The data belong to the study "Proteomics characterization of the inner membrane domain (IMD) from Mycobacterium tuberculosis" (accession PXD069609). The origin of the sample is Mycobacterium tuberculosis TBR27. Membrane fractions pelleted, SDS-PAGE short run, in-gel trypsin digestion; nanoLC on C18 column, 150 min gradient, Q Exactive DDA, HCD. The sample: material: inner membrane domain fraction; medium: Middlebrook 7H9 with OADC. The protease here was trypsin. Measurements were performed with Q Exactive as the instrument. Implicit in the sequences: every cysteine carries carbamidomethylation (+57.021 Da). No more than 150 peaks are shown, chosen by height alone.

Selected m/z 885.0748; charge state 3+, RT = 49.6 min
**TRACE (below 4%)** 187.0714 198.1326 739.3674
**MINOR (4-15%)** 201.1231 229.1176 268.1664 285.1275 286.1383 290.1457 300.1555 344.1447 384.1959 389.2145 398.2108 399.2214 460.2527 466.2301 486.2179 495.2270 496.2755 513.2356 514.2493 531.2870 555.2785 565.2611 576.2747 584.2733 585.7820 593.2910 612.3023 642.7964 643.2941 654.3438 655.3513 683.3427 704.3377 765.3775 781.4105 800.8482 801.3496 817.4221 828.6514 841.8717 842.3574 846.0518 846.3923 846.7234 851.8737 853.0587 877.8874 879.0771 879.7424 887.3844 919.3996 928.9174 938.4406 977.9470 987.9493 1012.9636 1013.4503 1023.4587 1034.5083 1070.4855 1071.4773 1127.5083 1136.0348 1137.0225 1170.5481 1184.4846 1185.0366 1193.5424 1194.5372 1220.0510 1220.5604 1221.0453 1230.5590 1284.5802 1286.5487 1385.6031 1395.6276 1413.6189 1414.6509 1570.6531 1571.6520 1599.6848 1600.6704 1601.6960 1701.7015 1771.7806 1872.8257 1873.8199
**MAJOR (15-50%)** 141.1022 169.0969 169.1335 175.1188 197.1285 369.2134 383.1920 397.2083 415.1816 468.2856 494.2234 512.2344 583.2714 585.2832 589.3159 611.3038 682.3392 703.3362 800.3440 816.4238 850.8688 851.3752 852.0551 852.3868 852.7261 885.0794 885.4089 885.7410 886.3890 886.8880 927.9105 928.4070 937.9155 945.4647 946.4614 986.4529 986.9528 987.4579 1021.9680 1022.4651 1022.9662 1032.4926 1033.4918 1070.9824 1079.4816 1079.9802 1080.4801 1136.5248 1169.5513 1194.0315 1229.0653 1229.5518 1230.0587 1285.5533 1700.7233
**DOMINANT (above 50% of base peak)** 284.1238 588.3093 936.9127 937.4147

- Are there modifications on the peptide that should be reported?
  None.

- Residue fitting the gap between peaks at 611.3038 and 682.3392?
  Observed difference: 71.0354. Matching residue: alanine (A). Residue mass: 71.0371.

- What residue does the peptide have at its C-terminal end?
  R, arginine.

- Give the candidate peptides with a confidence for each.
  VPADLDAVTATGEEDHSEIDGAAVDR (prob. 0.99)

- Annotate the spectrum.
  175.1188: y(1), 290.1457: y(2), 389.2145: y(3), 460.2527: y(4), 531.2870: y(5), 588.3093: y(6), 703.3362: y(7), 816.4238: y(8), 945.4647: y(9), 1032.4926: y(10), 1169.5513: y(11), 585.2832: y(11)²⁺, 1284.5802: y(12), 642.7964: y(12)²⁺, 1413.6189: y(13), 1599.6848: y(15), 800.3440: y(15)²⁺, 1700.7233: y(16), 850.8688: y(16)²⁺, 1771.7806: y(17), 1872.8257: y(18), 936.9127: y(18)²⁺, 986.4529: y(19)²⁺, 1021.9680: y(20)²⁺, 1079.4816: y(21)²⁺, 1136.0348: y(22)²⁺, 1193.5424: y(23)²⁺, 1229.0653: y(24)²⁺, 852.0551: y(25)³⁺, 197.1285: b(2), 268.1664: b(3), 383.1920: b(4), 496.2755: b(5), 611.3038: b(6), 682.3392: b(7), 781.4105: b(8), 919.3996: b(18)²⁺, 576.2747: y(11)-H2O²⁺, 1395.6276: y(13)-H2O, 841.8717: y(16)-H2O²⁺, 842.3574: y(16)-NH3²⁺, 877.8874: y(17)-NH3²⁺, 927.9105: y(18)-H2O²⁺, 977.9470: y(19)-NH3²⁺, 1012.9636: y(20)-H2O²⁺, 1013.4503: y(20)-NH3²⁺, 1070.4855: y(21)-H2O²⁺, 1070.9824: y(21)-NH3²⁺, 1127.5083: y(22)-NH3²⁺, 1185.0366: y(23)-NH3²⁺, 1220.0510: y(24)-H2O²⁺, 593.2910: b(6)-H2O, 169.1335: a(2), 468.2856: a(5), 654.3438: a(7), 879.0771: parent-H2O³⁺, 885.0794: parent³⁺, 141.1022: PA-CO internal, 169.0969: PA internal, 187.0714: AD internal, 201.1231: VT internal, 229.1176: DL internal, 284.1238: PAD internal, 286.1383: DAV internal, 300.1555: ADL internal, 344.1447: DLD internal, 397.2083: PADL internal, 399.2214: LDAV internal, 415.1816: ADLD internal, 512.2344: PADLD internal, 583.2714: PADLDA internal, 198.1326: b(2) M+1, 285.1275: PAD internal M+1, 384.1959: b(4) M+1, 398.2108: PADL internal M+1, 513.2356: PADLD internal M+1, 584.2733: PADLDA internal M+1, 585.7820: y(11)²⁺ M+1, 589.3159: y(6) M+1, 612.3023: b(6) M+1, 643.2941: y(12)²⁺ M+1, 655.3513: a(7) M+1, 683.3427: b(7) M+1, 704.3377: y(7) M+1, 800.8482: y(15)²⁺ M+1, 801.3496: y(15)²⁺ M+2, 817.4221: y(8) M+1, 851.3752: y(16)²⁺ M+1, 851.8737: y(16)²⁺ M+2, 852.3868: y(25)³⁺ M+1, 852.7261: y(25)³⁺ M+2, 853.0587: y(25)³⁺ M+3, 885.4089: parent³⁺ M+1, 885.7410: parent³⁺ M+2, 928.4070: y(18)-H2O²⁺ M+1, 928.9174: y(18)-H2O²⁺ M+2, 937.4147: y(18)²⁺ M+1, 937.9155: y(18)²⁺ M+2, 946.4614: y(9) M+1, 986.9528: y(19)²⁺ M+1, 987.4579: y(19)²⁺ M+2, 987.9493: y(19)²⁺ M+3, 1022.4651: y(20)²⁺ M+1, 1022.9662: y(20)²⁺ M+2, 1023.4587: y(20)²⁺ M+3, 1033.4918: y(10) M+1, 1034.5083: y(10) M+2, 1071.4773: y(21)-NH3²⁺ M+1, 1079.9802: y(21)²⁺ M+1, 1080.4801: y(21)²⁺ M+2, 1136.5248: y(22)²⁺ M+1, 1137.0225: y(22)²⁺ M+2, 1170.5481: y(11) M+1, 1194.0315: y(23)²⁺ M+1, 1194.5372: y(23)²⁺ M+2, 1220.5604: y(24)-H2O²⁺ M+1, 1221.0453: y(24)-H2O²⁺ M+2, 1229.5518: y(24)²⁺ M+1, 1230.0587: y(24)²⁺ M+2, 1230.5590: y(24)²⁺ M+3, 1600.6704: y(15) M+1, 1601.6960: y(15) M+2, 1701.7015: y(16) M+1, 1873.8199: y(18) M+1